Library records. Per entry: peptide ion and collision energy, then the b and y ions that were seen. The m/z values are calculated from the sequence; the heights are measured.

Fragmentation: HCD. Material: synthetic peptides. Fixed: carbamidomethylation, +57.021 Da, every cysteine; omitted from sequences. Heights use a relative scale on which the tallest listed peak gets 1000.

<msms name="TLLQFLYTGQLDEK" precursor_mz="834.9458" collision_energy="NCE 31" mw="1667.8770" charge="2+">
<peak_mz>215.139 953.457 1213.610 1066.542 790.394 689.346 328.223 1341.668 504.266 391.182 603.350 276.155 456.282 1454.753 147.113 632.325 716.434</peak_mz>
<int>1000 980 846 728 611 417 268 220 207 194 141 119 111 108 79 67 55</int>
<ann>"b2" "y8" "y10" "y9" "y7" "y6" "b3" "y11" "y4" "y3" "b5" "y2" "b4" "y12" "y1" "y5" "b6"</ann>
</msms>

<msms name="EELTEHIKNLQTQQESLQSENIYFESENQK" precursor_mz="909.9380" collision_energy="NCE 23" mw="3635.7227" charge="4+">
<peak_mz>1044.463 881.400 1240.599 734.332 865.096 605.289 1075.540 1297.141 1011.511 954.969 389.214 1157.547 1271.590 1012.495 1183.577 911.453 522.735 1119.056 518.257 852.410 827.401 746.373 147.113 717.362 1335.690 668.349 846.931 782.902 1487.665 579.277 259.092 789.387 1400.633 1055.509 275.171</peak_mz>
<int>1000 646 356 355 321 260 245 197 161 134 116 109 101 91 88 86 82 80 69 65 52 50 48 45 42 40 33 31 30 29 25 23 23 23 19</int>
<ann>"y8" "y7" "b21²⁺" "y6" "b22³⁺" "y5" "b18²⁺" "b22²⁺" "b17²⁺" "b16²⁺" "y3" "y9" "y10" "y25³⁺" "b20²⁺" "b15²⁺" "y8²⁺" "b19²⁺" "y4" "b7" "b21³⁺" "b19³⁺" "y1" "b18³⁺" "b11" "b11²⁺" "b14²⁺" "b13²⁺" "y12" "y9²⁺" "b2" "b20³⁺" "y11" "y26³⁺" "y2"</ann>
</msms>

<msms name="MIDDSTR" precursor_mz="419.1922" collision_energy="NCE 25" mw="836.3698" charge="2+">
<peak_mz>593.253 706.337 175.119 245.132 478.226 363.199</peak_mz>
<int>1000 342 140 126 46 43</int>
<ann>"y5" "y6" "y1" "b2" "y4" "y3"</ann>
</msms>

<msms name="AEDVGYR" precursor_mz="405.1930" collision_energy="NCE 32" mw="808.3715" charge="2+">
<peak_mz>609.299 494.272 395.204 201.087 316.114 175.119 738.342 338.182 247.640</peak_mz>
<int>1000 585 483 354 206 164 123 54 12</int>
<ann>"y5" "y4" "y3" "b2" "b3" "y1" "y6" "y2" "y4²⁺"</ann>
</msms>

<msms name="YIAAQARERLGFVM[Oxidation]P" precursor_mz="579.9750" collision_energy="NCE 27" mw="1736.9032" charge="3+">
<peak_mz>731.385 811.927 738.410 116.071 277.155 688.875 787.927 695.867 263.106 348.192 660.348 586.830 419.229 615.341 530.288 903.468 362.174</peak_mz>
<int>1000 587 478 294 174 110 104 62 38 16 14 8 7 6 6 4 2</int>
<ann>"y13²⁺" "b14²⁺" "b13²⁺" "y1" "b2" "b12²⁺" "y14²⁺" "y12²⁺" "y2" "b3" "y11²⁺" "b10²⁺" "b4" "b11²⁺" "b9²⁺" "b8" "y3"</ann>
</msms>

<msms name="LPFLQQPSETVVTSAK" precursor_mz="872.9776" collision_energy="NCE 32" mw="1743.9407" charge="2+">
<peak_mz>1018.542 358.213 406.230 211.144 1146.600 727.414 505.298 1274.659 599.355 471.297 305.182 816.436 218.150 1534.811 147.113 1387.743 705.414 921.489 604.366 1141.589</peak_mz>
<int>1000 591 311 265 210 204 197 188 180 170 133 130 93 90 87 81 69 53 49 40</int>
<ann>"y10" "b3" "y4" "b2" "y11" "b6" "y5" "y12" "b5" "b4" "y3" "y15²⁺" "y2" "y14" "y1" "y13" "y7" "y9" "y6" "b10"</ann>
</msms>

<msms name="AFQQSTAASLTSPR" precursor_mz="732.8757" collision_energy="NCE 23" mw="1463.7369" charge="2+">
<peak_mz>731.405 1118.580 990.521 660.367 623.823 802.442 903.489 359.204 347.171 460.251 475.230 272.172 573.336 219.113 562.262 734.347 805.384 1106.548 175.119 697.357</peak_mz>
<int>1000 878 854 853 819 770 717 673 432 353 345 308 295 277 271 215 190 174 127 122</int>
<ann>"y7" "y11" "y10" "y6" "y12²⁺" "y8" "y9" "y3" "b3" "y4" "b4" "y2" "y5" "b2" "b5" "b7" "b8" "b11" "y1" "y13²⁺"</ann>
</msms>

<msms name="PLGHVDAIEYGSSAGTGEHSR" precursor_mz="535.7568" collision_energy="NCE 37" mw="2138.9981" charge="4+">
<peak_mz>743.343 310.164 690.357 585.274 345.682 814.380 405.224 399.210 686.322 372.175 262.151 901.412 803.441 407.694 932.484 619.320 175.119 451.210 620.304 528.253 523.237 1045.466 504.293 466.745 494.726 343.664 988.444 604.768 268.166 293.141 203.116 669.289 402.224 200.109 211.144 264.630 1239.600 548.277 252.650 1337.572 1208.529</peak_mz>
<int>1000 906 847 588 587 385 369 366 324 313 300 268 265 256 235 228 220 219 212 206 198 193 176 158 126 112 105 104 89 84 81 75 67 66 58 51 32 32 32 28 26</int>
<ann>"y7" "b6²⁺" "b7" "y5" "b7²⁺" "y8" "b4" "y3" "y6" "y7²⁺" "y2" "y9" "b8" "y8²⁺" "b9" "b6" "y1" "y9²⁺" "b12²⁺" "y4" "y11²⁺" "y11" "b5" "b9²⁺" "y10²⁺" "y6²⁺" "y10" "y12²⁺" "b3" "y5²⁺" "b4²⁺" "y13²⁺" "b8²⁺" "y3²⁺" "b2" "y4²⁺" "b12" "b10²⁺" "b5²⁺" "y13" "y12"</ann>
</msms>

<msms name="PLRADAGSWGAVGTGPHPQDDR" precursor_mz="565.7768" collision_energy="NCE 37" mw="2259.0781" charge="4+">
<peak_mz>630.284 540.247 290.146 768.400 175.119 589.781 653.810 681.368 461.212 553.309 511.736 921.417 1011.501 864.396 1079.486 625.300 767.343 1082.538 384.175 432.702 624.346 405.173 954.479 277.158 506.254 367.245 1022.465 315.646 544.274 533.231 211.144</peak_mz>
<int>1000 690 659 582 391 310 294 288 220 212 194 167 166 159 149 147 106 106 95 88 88 80 77 72 68 66 56 46 43 42 32</int>
<ann>"y5" "y10²⁺" "y2" "b8" "y1" "y11²⁺" "y13²⁺" "b7" "y8²⁺" "b5" "y9²⁺" "y8" "b10" "y7" "y10" "y12²⁺" "y6" "b11" "y6²⁺" "y7²⁺" "b6" "y3" "b9" "b5²⁺" "b10²⁺" "b3" "y9" "y5²⁺" "b17³⁺" "y4" "b2"</ann>
</msms>

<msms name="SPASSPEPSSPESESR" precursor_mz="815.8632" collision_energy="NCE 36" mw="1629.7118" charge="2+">
<peak_mz>975.438 1201.533 256.129 185.092 704.321 1288.565 343.161 1375.597 262.151 488.223 478.226 791.353 1104.480 878.385 430.193 1446.634 175.119 656.289 601.270 391.194 644.786 772.347 607.268 527.246 688.302 927.405</peak_mz>
<int>1000 920 395 356 198 178 151 145 143 120 116 92 84 79 74 61 36 28 24 22 12 11 11 10 8 3</int>
<ann>"y9" "y11" "b3" "b2" "y6" "y12" "b4" "y13" "y2" "y9²⁺" "y4" "y7" "y10" "y8" "b5" "y14" "y1" "b7" "y11²⁺" "y3" "y12²⁺" "y15²⁺" "y5" "b6" "y13²⁺" "b10"</ann>
</msms>

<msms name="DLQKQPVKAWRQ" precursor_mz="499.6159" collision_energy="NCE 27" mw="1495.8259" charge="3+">
<peak_mz>634.865 570.835 560.294 688.389 613.330 442.759 229.118 489.257 344.698 506.788 884.510 485.272 809.452 355.695 357.177 147.076 504.795 307.169 787.457 280.651 1012.569 405.229 710.383 675.886 691.407 303.178 394.232</peak_mz>
<int>1000 717 591 533 341 301 285 229 208 169 159 127 120 101 100 82 53 51 32 31 30 26 26 25 24 23 9</int>
<ann>"y10²⁺" "y9²⁺" "y4" "y5" "b5" "y7²⁺" "b2" "y3" "y5²⁺" "y8²⁺" "y7" "b4" "b7" "b6²⁺" "b3" "y1" "b9²⁺" "b5²⁺" "y6" "y4²⁺" "y8" "b7²⁺" "b6" "b11²⁺" "y11²⁺" "y2" "y6²⁺"</ann>
</msms>

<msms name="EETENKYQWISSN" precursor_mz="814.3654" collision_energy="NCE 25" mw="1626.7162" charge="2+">
<peak_mz>307.125 133.061 220.093 1022.443 1208.522 1321.606 606.288 604.765 420.209 259.092 894.384 1139.548 731.321 1408.638 1369.638 704.823 661.307 603.226 1025.505 1268.591 360.140 489.183 511.725 734.347 897.410 748.339 634.799 1495.670</peak_mz>
<int>1000 978 747 490 428 407 319 269 263 188 168 103 100 90 86 78 76 61 61 55 51 48 41 38 25 23 11 9</int>
<ann>"y3" "y1" "y2" "b8" "b9" "b10" "y5" "b9²⁺" "y4" "b2" "b7" "y9" "b6" "b11" "y11" "b11²⁺" "b10²⁺" "b5" "y8" "y10" "b3" "b4" "b8²⁺" "y6" "y7" "b12²⁺" "y10²⁺" "b12"</ann>
</msms>